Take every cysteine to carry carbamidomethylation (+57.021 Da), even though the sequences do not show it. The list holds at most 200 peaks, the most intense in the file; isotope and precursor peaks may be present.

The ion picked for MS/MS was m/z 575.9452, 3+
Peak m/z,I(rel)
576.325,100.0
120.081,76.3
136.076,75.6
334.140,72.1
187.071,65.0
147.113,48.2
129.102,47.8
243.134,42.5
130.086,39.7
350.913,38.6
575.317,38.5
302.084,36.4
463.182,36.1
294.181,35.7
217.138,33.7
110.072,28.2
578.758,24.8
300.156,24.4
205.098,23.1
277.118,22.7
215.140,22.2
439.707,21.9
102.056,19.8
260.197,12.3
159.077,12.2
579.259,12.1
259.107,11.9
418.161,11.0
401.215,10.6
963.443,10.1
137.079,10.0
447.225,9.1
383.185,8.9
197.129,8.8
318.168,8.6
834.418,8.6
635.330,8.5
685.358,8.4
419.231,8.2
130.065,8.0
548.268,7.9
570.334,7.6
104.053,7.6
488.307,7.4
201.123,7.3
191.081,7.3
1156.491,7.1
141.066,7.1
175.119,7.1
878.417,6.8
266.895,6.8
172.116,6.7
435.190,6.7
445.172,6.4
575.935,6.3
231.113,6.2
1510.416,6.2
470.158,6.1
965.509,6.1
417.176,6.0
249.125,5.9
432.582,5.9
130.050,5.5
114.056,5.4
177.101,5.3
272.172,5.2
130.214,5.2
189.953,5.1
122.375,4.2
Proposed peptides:
1. (+42.01)-AHRVEQDYDYLFK [high]
Modifications: acetylation on the N-terminus
Theoretical neutral mass: 1724.8158 Da
Backbone bonds with an ion: 8 of 12
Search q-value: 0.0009
From protein: Ras-related protein RABA2d (RABA2D, Q9FIF9)
Position in protein: 2-14
Species: Arabidopsis thaliana
Annotated peaks: 147.113 is y1; 294.181 is y2; 570.334 is y4; 685.358 is y5; 963.443 is y7; 114.056 is b1; 635.330 is b5; 318.168 is b5²⁺; 878.417 is b7; 439.707 is b7²⁺; 1156.491 is b9; 578.758 is b9²⁺; 129.102 is y1-H2O; 130.086 is y1-NH3; 102.056 is Imm-E; 110.072 is Imm-H; 120.081 is Imm-F; 136.076 is Imm-Y; 137.079 is Imm-Y 13C; 579.259 is b9²⁺ 13C

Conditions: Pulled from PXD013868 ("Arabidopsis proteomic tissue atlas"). Biological source: Arabidopsis thaliana. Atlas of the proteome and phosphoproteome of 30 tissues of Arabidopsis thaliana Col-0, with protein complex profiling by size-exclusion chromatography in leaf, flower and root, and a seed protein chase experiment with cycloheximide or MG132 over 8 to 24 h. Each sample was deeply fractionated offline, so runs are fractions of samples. The sample: strain: Columbia-0; genotype: wild type. Cleaved with trypsin. The mass spectrometer used was Q Exactive HF, with HCD as the fragmentation method.